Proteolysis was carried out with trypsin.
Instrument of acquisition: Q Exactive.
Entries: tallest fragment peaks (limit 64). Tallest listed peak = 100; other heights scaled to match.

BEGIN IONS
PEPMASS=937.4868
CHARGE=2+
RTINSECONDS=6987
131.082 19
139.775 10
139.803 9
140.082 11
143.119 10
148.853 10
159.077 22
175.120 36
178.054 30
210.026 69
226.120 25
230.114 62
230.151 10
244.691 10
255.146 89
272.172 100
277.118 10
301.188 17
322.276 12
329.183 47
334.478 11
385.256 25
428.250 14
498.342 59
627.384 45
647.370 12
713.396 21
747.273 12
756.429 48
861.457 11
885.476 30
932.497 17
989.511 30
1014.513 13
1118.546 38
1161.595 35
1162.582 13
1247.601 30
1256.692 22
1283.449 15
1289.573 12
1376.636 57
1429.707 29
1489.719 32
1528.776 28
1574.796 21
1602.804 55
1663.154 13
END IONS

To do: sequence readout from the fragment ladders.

The precursor's neutral mass is 1872.959 Da, given m/z 937.4868 and charge 2+.

y ladder, starting at 19.018 for water plus a proton, read from the C-terminus:
y1 175.120: +156.102 = R
y2 272.172: +97.052 = P
y3 385.256: +113.084 = L/I
y4 498.342: +113.086 = L/I
y5 627.384: +129.042 = E
y6 756.429: +129.045 = E
y7 885.476: +129.047 = E
y8 1014.513: +129.037 = E
Delta mass, final y ion to intact peptide (MH+): 859.45 = an unassigned stretch

b ladder, starting at 1.007 for a proton, read from the N-terminus:
b2 159.077: +158.070 = a gap that may be A + S, or G + T (this step gives no order)
b3 230.114: +71.037 = A
b4 329.183: +99.069 = V
b5 428.250: +99.067 = V
b7 713.396: +285.146 = a gap that may be E + R, or V + W (this step gives no order)
b9 989.511: +276.115 = a gap that may be E + F (this step gives no order)
b10 1118.546: +129.035 = E
b11 1247.601: +129.055 = E
b12 1376.636: +129.035 = E
b13 1489.719: +113.083 = L/I
b14 1602.804: +113.085 = L/I
MH+ - H2O - last b ion: 253.15 = a gap that may be P + R (this step gives no order)

Between the cleavages of b 713.396 and y 1014.513, by the precursor mass: 147.06 = F

These singly charged ions give only part of the sequence: <gap 158.070>AVV<gap 285.146>FEEEELLPR. L is written for L/I.

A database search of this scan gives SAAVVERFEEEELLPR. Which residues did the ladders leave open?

The gap of 158.070 is SA, calculated 158.069.
The gap of 285.146 is ER, calculated 285.144.
Total: 1872.958 Da calculated, 1872.959 Da from the precursor.

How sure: very strong
Assignments: 175.120 -> y1 | 272.172 -> y2 | 385.256 -> y3 | 498.342 -> y4 | 627.384 -> y5 | 756.429 -> y6 | 885.476 -> y7 | 1014.513 -> y8 | 159.077 -> b2 | 230.114 -> b3 | 329.183 -> b4 | 428.250 -> b5 | 713.396 -> b7 | 989.511 -> b9 | 1118.546 -> b10 | 1247.601 -> b11 | 1376.636 -> b12 | 1489.719 -> b13 | 1602.804 -> b14 | 255.146 -> y2-NH3 | 1429.707 -> y11-NH3 | 1528.776 -> y12-NH3 | 131.082 -> a2 | 301.188 -> a4 | 277.118 -> internal-FE